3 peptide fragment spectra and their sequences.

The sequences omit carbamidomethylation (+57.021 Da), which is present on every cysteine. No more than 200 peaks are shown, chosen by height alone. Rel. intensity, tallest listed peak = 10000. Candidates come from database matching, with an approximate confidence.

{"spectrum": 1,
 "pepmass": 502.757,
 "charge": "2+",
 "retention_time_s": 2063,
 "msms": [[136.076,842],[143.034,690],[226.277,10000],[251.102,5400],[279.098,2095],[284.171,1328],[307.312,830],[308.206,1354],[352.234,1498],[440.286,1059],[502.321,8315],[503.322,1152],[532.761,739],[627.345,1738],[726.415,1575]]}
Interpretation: DYVEITHK
Est. probability: 90%
Alternatives: nothing close
Intensity explained: 34%
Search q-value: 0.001
Labelled peaks: a2 (251.102); b2 (279.098); y5 (627.345); y6 (726.415); y2 (284.171); immonium Y (136.076)

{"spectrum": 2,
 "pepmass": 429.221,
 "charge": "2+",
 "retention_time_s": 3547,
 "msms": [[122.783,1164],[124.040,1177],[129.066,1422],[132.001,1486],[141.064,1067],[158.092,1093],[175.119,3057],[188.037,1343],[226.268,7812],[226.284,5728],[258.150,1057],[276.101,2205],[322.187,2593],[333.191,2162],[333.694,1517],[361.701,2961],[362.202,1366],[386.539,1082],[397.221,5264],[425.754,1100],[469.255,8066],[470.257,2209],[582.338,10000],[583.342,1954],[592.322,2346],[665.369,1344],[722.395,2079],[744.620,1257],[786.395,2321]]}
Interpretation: AGM[Oxidation]IFFR
Est. probability: 99%
Alternatives: nothing close
Intensity explained: 54%
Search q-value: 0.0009
Organism: Chlamydomonas reinhardtii
Labelled peaks: y4 (582.338); y3 (469.255); parent-CH4SO++ (397.221); y1 (175.119); y2 (322.187); y6 (786.395); y3 isotope (470.257); b3 (276.101); y6-CH4SO (722.395); y4 isotope (583.342); b2 (129.066); y1-NH3 (158.092)

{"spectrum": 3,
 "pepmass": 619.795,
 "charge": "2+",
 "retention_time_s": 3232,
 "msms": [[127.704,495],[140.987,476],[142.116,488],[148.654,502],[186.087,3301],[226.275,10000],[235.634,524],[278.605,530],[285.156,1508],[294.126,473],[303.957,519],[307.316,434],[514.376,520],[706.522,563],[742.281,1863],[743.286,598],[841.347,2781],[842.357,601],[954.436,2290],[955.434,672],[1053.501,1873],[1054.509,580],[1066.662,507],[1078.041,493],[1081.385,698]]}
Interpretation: GQVLVDEYCR
Est. probability: 90%
Alternatives: nothing close
Intensity explained: 48%
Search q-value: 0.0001
Organism: Chlamydomonas reinhardtii
Labelled peaks: b2 (186.087); y6 (841.347); y7 (954.436); y8 (1053.501); y5 (742.281); b3 (285.156); y7 isotope (955.434); y6 isotope (842.357); y5 isotope (743.286); y8 isotope (1054.509)

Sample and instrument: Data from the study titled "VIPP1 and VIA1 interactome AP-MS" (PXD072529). Organisms in this study: Synechocystis sp. PCC 6803 and Chlamydomonas reinhardtii. Sample details: extract: co-immunoprecipitation eluate, in-gel trypsin digest. The digesting enzyme was trypsin. Tandem mass spectra were obtained by HCD.